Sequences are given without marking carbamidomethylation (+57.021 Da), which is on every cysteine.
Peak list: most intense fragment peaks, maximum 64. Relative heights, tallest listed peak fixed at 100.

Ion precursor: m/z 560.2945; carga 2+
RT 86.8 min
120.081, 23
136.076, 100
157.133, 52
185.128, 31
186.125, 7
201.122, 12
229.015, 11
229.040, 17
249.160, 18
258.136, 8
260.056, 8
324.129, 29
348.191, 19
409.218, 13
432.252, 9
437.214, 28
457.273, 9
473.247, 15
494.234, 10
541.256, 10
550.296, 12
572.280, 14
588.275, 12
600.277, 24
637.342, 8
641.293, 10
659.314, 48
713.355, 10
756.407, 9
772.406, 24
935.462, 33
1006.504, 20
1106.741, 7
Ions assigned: y4 = 473.247, y5 = 588.275, y6 = 659.314, y7 = 772.406, y8 = 935.462, y9 = 1006.504, b2 = 185.128, b3 = 348.191, y6-H2O = 641.293, a2 = 157.133, int(ADH) = 324.129, int(IADH) = 437.214, imm. F = 120.081, imm. Y = 136.076
Candidate: LAYIADHLGF
P(correct): 99%
Modifications: none
Elemental formula: C54H78N12O14
Precursor error: -1.4 ppm
Share of listed intensity explained: 67%
Bond coverage: 6 of 9
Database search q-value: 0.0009
Protein match: Ankyrin-2 (ANK2, Q01484)
Protein positions: 3573-3582
Neutral mass: 1118.574 Da
Cleavage: one end was not made by the enzyme
Order taken from the database: H7-F10

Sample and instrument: Origin (species): Homo sapiens. Recorded for this sample: material: frontal cortex; clinical group: Alzheimer's disease. The proteins underwent trypsin digestion. Mass spectrometer: Orbitrap Eclipse. Fragmentation method: HCD.